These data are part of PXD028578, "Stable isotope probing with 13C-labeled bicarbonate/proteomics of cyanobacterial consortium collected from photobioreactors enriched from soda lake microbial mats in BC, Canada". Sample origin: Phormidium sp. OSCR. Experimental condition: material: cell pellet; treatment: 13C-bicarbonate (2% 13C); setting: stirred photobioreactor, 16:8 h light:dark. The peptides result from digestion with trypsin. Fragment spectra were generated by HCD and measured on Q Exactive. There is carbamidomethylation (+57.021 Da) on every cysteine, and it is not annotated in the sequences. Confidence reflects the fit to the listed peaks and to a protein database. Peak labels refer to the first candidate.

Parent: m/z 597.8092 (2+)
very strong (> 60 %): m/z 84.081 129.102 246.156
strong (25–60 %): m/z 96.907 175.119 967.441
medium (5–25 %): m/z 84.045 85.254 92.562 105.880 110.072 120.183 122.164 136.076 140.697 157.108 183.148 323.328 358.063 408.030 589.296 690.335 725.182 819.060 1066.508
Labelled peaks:
ion	m/z
y1 +R	175.119
y2 +A	246.156
y5 +VED	589.296
y6 +T	690.335
y8 +NY	967.441
y9 +V	1066.508
y1-H2O	157.108
imm. E-H2O	84.045
imm. K-NH3	84.081
imm. Y	136.076
Match: KVNYTVEDAR 99%
Modifications: none
Calculated mass: 1193.6041 Da
Error: -0.2 ppm
Intensity explained: 56%
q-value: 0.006
Order taken from the database: N3-Y4, V6-D8